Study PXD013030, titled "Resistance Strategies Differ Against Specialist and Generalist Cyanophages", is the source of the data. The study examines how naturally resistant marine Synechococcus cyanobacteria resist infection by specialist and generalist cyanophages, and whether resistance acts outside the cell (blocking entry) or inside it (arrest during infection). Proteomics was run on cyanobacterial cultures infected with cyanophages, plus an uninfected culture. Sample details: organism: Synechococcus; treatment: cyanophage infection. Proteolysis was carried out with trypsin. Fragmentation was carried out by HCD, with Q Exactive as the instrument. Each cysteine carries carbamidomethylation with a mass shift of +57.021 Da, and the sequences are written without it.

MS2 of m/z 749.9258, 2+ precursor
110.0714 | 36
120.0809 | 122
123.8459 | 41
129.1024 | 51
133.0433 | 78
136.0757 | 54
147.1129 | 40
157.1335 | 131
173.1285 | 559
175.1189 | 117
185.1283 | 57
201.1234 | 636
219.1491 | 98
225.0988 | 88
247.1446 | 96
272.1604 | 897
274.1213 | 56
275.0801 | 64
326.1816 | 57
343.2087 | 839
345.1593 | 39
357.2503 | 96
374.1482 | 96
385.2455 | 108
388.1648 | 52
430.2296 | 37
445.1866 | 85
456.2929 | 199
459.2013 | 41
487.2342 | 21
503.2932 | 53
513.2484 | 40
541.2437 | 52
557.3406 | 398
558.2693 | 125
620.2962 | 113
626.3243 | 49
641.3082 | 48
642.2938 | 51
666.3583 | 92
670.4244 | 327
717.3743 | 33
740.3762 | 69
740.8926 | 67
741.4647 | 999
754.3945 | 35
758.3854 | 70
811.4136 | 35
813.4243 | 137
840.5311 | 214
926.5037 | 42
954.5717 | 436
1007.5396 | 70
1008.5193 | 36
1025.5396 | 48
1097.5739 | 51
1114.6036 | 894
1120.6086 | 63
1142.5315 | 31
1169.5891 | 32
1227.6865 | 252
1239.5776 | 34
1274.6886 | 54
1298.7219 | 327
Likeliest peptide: TVAICNVALTIPAR
Match confidence: 99%
Mods: only the fixed ones | Monoisotopic mass: 1497.8337 Da | Error: +2.2 ppm | Explained intensity: 82% | Measured neutral mass: 1497.837 Da
Fragment ions: 133.0433 is imm. C(cam), 157.1335 is internal-AI-28, 173.1285 is a2, 175.1189 is y1, 185.1283 is internal-AI, 201.1234 is b2, 272.1604 is b3, 274.1213 is internal-IC, 275.0801 is internal-CN, 326.1816 is y3-17, 343.2087 is y3, 345.1593 is internal-AIC, 357.2503 is a4, 374.1482 is internal-CNV, 385.2455 is b4, 388.1648 is internal-ICN, 445.1866 is internal-CNVA, 456.2929 is y4, 459.2013 is internal-AICN, 487.2342 is internal-ICNV, 557.3406 is y5, 641.3082 is b6-18, 642.2938 is b6-17, 670.4244 is y6, 740.3762 is b7-18, 741.4647 is y7, 758.3854 is b7, 811.4136 is b8-18, 840.5311 is y8, 954.5717 is y9, 1025.5396 is b10-18, 1097.5739 is y10-17, 1114.6036 is y10, 1227.6865 is y11, 1298.7219 is y12